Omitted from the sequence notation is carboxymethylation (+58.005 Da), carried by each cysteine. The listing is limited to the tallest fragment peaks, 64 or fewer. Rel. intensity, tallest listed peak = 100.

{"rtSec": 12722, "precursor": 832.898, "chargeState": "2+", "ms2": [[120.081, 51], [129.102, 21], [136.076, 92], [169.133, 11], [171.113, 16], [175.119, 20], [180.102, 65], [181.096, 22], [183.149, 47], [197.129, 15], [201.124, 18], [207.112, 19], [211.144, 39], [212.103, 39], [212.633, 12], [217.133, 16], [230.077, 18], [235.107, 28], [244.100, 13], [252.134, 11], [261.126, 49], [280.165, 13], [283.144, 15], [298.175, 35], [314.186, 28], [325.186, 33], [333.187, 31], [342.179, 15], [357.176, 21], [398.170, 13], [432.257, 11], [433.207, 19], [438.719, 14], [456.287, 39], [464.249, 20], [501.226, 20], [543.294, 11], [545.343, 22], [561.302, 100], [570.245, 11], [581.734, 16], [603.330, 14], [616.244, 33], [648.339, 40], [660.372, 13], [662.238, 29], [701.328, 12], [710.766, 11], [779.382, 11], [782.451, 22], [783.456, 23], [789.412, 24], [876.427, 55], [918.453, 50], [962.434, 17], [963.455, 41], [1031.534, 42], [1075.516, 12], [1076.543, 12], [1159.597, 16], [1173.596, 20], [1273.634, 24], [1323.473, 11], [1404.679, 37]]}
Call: LM[Oxidation]MNQLEEDLVSAR
Estimated probability: 0.90
PTMs: oxidation on M2
Theoretical neutral mass: 1663.7909 Da
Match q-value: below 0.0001
Neutral mass: 1663.781 Da
What each peak is: 918.453 is y8 | 261.126 is b2 | 1031.534 is y9 | 1404.679 is y12 | 333.187 is y3 | 1273.634 is y11 | 789.412 is y7 | 545.343 is y5 | 175.119 is y1 | 1159.597 is y10 | 197.129 is b2-CH4SO | 660.372 is y6 | 432.257 is y4

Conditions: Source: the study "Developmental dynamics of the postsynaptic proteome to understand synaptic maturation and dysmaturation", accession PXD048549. Organisms in this study: Callithrix jacchus and Mus musculus. Sample conditions: health: normal; time: adult; extract: postsynaptic density fraction. Protease: trypsin. Tandem mass spectra were obtained on Q Exactive HF-X by means of HCD fragmentation.